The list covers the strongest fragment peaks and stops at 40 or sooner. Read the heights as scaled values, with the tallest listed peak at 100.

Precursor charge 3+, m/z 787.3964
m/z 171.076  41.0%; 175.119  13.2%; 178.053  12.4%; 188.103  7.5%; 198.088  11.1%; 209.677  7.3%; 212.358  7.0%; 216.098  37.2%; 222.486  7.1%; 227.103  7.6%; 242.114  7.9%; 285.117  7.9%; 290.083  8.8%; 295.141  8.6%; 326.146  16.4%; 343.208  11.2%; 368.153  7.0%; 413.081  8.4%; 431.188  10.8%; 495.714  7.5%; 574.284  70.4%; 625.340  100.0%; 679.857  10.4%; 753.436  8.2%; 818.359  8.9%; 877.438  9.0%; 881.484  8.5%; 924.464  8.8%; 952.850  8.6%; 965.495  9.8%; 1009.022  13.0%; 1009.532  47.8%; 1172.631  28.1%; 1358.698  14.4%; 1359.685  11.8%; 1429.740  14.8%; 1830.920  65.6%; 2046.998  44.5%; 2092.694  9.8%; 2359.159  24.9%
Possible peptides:
1) [Carbamidomethyl]-ASQSVSSNLAWYQQKPGQAPR: moderate, 70%
2) none of these: very low, 30%
Assignments: y6 (625.340), y16 (1830.920), b2 (216.098), y10 (1172.631), b3-H2O (326.146), y12 (1429.740), y11 (1358.698), y1 (175.119), y18^2 (1009.022), y3 (343.208), b2-H2O (198.088), b4 (431.188), y11^2 (679.857), y17^2 (965.495), b8 (818.359), y8 (881.484), y7 (753.436), a2 (188.103)

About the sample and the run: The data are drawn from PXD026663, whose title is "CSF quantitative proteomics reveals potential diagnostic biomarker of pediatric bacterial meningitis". This one is from Homo sapiens. Conditions of this sample: material: cerebrospinal fluid. Peptides were produced with trypsin as the protease. Which instrument? Q Exactive. Note that fragments of known charge are reported as if singly charged.